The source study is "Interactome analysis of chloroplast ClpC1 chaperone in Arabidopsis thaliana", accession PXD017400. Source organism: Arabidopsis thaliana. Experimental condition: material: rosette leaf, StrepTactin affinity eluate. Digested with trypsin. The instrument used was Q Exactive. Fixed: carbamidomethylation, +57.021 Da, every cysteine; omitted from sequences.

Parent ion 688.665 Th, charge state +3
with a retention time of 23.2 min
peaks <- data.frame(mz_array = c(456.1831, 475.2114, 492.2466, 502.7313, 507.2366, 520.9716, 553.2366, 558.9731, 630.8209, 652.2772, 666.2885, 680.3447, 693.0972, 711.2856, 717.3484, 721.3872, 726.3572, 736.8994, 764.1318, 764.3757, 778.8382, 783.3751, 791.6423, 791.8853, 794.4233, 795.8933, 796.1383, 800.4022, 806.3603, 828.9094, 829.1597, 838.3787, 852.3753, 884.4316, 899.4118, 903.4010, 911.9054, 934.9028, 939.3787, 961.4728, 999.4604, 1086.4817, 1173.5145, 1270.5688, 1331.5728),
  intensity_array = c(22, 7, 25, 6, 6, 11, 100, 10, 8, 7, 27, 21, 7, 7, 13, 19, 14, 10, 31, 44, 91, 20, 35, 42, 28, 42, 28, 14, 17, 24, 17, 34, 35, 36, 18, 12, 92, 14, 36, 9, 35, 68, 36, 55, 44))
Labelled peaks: 475.2114 y4-17; 492.2466 y4; 553.2366 PPGWD internal; 726.3572 y6; 783.3751 y7; 794.4233 b7; 884.4316 y8; 903.4010 y17-17^2; 911.9054 y17^2; 961.4728 b9-17; 999.4604 y9; 1086.4817 y10; 1173.5145 y11; 1270.5688 y12
Leading candidate: IKPPGWDPSSDTGPHPQFT
Assignment confidence: 0.99
Alternatives: nothing close
Modifications: none | Molecular formula: C94H134N24O29 | Monoisotopic mass: 2062.9749 Da | Backbone bonds with an ion: 9 of 18 | Cleavage: one end was not made by the enzyme | Residues whose order the peaks leave open: I1-K2, P3-D7, P14-H15, P16-T19